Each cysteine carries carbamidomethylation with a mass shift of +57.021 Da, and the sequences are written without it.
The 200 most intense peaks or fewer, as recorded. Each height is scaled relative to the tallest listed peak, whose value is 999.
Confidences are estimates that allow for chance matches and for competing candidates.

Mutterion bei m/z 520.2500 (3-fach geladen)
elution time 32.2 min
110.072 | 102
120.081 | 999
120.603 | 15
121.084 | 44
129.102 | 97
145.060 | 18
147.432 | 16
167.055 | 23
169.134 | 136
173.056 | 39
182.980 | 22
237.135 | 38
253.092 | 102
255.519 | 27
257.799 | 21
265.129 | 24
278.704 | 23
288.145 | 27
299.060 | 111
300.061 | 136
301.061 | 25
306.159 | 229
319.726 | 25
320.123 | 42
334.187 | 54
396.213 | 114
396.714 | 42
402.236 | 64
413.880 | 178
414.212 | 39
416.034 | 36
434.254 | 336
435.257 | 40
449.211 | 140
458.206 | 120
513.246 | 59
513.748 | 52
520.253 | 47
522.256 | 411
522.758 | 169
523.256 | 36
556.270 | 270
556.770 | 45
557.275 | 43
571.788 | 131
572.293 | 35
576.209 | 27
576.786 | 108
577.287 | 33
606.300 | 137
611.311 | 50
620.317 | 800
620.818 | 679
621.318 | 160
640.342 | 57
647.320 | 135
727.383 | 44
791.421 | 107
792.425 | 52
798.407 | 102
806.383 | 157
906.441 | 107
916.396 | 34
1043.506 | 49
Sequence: DGFPVHDGKGDMRK
Estimated confidence: 0.99
Modifications: none
Chemical formula: C66H103N21O21S
Theoretical neutral mass: 1557.7358 Da
Backbone bonds with an ion: 8 of 13
Protein's organism: Homo sapiens
Precursor neutral mass: 1557.728 Da
Assigned peaks: 110.072 (immonium H), 120.081 (immonium F), 121.084 (immonium F 13C), 129.102 (y1-H2O), 145.060 (a2), 173.056 (b2), 237.135 (internal VH), 253.092 (internal HD), 320.123 (b3), 334.187 (internal PVH), 396.213 (y7++), 396.714 (y7++ 13C), 413.880 (y11+++), 414.212 (y11+++ 13C), 434.254 (y3), 435.257 (y3 13C), 449.211 (internal PVHD), 513.246 (y9-H2O++), 513.748 (y9-H2O++ 13C), 520.253 (parent+++), 522.256 (y9++), 522.758 (y9++ 13C), 523.256 (y9++ 13C2), 571.788 (y10++), 572.293 (y10++ 13C), 606.300 (y5), 611.311 (y11-H2O++), 620.317 (y11++), 620.818 (y11++ 13C), 621.318 (y11++ 13C2), 791.421 (y7), 792.425 (y7 13C), 906.441 (y8), 1043.506 (y9)

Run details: Derived from Homo sapiens. The fragments were produced by HCD.